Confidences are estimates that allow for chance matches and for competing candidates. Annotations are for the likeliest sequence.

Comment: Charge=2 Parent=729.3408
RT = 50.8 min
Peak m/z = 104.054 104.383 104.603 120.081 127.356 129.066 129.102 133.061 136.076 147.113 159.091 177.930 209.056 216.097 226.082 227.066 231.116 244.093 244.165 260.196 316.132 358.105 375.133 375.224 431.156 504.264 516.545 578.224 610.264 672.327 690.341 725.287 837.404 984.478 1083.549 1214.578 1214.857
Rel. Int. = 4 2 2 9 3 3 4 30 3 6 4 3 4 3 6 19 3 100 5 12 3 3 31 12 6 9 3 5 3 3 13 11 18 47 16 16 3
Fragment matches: y1 +K = 147.113; y2 +I = 260.196; y3 +D = 375.224; y4 +E = 504.264; y5 +W = 690.341; y6 +F = 837.404; y7 +F = 984.478; y8 +V = 1083.549; y9 +M = 1214.578; b2 +DQ = 244.093; b3 +M = 375.133; y1-H2O = 129.102; y5-H2O = 672.327; b2-H2O = 226.082; b2-NH3 = 227.066; b3-NH3 = 358.105; a2 = 216.097; MV internal = 231.116; WED internal = 431.156; FWED internal = 578.224; FFWE internal = 610.264; imm. M = 104.054; imm. F = 120.081; imm. W = 159.091
Peptide: DQMVFFWEDIK
How sure: firm
Other possibilities: none
Modified residues: none
Chemical formula: C69H96N14O19S
Monoisotopic mass: 1456.6697 Da
Error: -1.8 ppm
Matched intensity: 83%
From protein: Microtubule-actin cross-linking factor 1, isoforms 6/7 (MACF1, O94854)
Species: Homo sapiens
Residues the ladder does not order: D1-Q2

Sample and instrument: The sample is from Homo sapiens. The technique used to fragment the peptides was HCD.